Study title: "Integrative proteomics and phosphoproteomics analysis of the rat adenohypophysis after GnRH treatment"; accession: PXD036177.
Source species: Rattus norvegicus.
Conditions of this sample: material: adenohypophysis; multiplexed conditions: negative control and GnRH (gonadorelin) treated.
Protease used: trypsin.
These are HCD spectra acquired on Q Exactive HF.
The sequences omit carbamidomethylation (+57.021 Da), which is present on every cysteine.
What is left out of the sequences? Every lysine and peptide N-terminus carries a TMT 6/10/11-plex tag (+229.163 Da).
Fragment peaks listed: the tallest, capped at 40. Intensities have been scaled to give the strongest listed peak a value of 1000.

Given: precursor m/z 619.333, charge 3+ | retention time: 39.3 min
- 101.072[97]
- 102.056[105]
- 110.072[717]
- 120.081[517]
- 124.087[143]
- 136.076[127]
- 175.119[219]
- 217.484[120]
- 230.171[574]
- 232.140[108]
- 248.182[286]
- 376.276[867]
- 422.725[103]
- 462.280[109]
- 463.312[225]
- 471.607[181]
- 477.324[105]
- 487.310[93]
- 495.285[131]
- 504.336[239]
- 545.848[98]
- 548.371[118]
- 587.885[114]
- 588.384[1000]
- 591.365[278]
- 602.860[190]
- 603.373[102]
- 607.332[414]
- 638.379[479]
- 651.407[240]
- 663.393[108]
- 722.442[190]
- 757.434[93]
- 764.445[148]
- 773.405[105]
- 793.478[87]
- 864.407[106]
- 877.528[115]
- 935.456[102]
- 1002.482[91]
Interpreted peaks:
m/z 101.072: Q immonium
m/z 102.056: E immonium
m/z 120.081: F immonium
m/z 230.171: tag ion
m/z 376.276: y1
m/z 487.310: y2-NH3
m/z 504.336: y2
m/z 607.332: b3
m/z 651.407: y3
m/z 722.442: y4
m/z 793.478: y5
m/z 864.407: b5
m/z 935.456: b6
Putative peptide: EFTPCAQAAFQK
Probability correct: 99%
Modified residues: only the fixed ones | Elemental formula: C78[13C]8H132N18[15N]2O23S | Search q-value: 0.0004 | Observed mass: 1854.977 Da | Residues whose order the peaks leave open: E1-T3, P4-C5